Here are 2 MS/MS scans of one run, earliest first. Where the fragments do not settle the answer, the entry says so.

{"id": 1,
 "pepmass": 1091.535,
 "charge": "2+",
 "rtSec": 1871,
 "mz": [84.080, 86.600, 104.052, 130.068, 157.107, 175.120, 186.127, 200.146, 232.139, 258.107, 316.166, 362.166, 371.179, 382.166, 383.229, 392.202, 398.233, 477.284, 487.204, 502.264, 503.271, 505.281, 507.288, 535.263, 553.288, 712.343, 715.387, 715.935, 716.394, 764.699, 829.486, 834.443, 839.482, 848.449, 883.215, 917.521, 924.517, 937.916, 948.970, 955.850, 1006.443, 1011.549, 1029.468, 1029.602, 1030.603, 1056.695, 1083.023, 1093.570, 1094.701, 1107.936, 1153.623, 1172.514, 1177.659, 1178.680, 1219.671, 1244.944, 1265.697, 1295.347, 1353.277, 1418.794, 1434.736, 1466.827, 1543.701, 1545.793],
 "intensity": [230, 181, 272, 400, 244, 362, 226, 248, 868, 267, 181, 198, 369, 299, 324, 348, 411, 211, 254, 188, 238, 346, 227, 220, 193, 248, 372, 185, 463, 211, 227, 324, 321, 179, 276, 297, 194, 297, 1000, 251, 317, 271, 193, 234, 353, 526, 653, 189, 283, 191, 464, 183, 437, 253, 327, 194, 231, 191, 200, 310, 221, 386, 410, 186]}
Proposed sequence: unassigned

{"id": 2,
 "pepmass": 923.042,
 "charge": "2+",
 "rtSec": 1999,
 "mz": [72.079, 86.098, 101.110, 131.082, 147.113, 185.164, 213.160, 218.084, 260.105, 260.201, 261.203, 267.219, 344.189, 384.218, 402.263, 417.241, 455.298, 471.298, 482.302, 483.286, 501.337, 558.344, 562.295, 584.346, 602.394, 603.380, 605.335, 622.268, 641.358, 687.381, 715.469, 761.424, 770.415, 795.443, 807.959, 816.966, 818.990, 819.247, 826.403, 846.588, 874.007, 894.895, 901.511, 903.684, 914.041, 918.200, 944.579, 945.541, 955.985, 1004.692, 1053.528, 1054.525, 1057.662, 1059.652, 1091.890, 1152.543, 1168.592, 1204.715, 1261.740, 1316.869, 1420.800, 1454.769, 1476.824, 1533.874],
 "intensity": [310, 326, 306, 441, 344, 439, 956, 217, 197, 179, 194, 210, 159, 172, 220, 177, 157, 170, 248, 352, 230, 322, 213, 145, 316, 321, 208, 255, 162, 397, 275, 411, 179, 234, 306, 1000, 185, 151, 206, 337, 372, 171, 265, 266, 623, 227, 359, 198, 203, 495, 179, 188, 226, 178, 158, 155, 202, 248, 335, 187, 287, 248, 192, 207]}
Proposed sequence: unidentified

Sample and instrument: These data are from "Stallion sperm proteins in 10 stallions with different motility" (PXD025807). The sample originates from Equus caballus. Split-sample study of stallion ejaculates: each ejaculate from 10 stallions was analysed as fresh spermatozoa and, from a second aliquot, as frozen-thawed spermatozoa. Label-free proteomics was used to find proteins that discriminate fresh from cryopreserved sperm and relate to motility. Sample details: material: spermatozoa; method: reversed-phase UHPLC, positive ESI, Q-TOF, auto MS/MS, label-free. Digestion: trypsin. For these spectra the fragmentation method was CID.